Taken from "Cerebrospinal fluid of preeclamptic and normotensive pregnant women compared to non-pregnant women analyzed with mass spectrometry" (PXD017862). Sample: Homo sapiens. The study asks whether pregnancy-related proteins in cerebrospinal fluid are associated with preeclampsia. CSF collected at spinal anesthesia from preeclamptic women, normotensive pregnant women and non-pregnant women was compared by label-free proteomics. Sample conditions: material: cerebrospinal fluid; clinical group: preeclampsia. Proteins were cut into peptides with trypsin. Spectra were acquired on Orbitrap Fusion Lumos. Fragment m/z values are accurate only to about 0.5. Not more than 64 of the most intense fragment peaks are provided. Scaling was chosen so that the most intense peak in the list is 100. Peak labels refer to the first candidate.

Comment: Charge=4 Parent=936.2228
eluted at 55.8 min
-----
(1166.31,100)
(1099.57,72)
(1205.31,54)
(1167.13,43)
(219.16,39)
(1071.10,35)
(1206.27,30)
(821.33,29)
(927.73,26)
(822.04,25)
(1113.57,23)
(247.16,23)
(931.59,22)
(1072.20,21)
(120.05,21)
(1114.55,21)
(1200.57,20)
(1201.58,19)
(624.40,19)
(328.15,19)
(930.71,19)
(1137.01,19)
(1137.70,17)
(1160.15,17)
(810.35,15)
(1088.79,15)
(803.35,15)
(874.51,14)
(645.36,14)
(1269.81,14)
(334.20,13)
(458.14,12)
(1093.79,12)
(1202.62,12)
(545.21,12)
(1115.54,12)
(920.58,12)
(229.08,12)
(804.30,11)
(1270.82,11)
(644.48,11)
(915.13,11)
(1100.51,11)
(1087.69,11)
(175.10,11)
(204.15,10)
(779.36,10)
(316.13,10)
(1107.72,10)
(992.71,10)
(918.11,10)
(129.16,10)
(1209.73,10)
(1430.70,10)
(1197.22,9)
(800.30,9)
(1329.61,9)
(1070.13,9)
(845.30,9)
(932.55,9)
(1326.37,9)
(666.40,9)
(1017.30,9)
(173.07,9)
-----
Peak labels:
- y1, 175.10
- y5, 666.40
- y6, 803.35
- y7, 874.51
- y9, 1088.79
- y17++, 992.71
- y19++, 1071.10
- y22++, 1205.31
- y23++, 1269.81
- y24++, 1326.37
- y30+++, 1099.57
- y31+++, 1137.01
- y32+++, 1166.31
- b2, 247.16
- b3, 334.20
- b13, 1430.70
- b21++, 1093.79
- b2-H2O, 229.08
- b3-H2O, 316.13
- b18-H2O++, 927.73
- a2, 219.16
- imm F, 120.05
Proposed sequence: VFSLSGSYIHLEPVAGTLPC[+57.0215]GHTETITAHYTLNR
Conf.: 0.99
PTMs: carbamidomethylation on C20 | Chemical formula: C167H257N45O51S | Calculated mass: 3740.8621 Da | Intensity explained: 46% | Backbone bonds with an ion: 15 of 33 | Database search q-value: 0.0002 | Protein's organism: Homo sapiens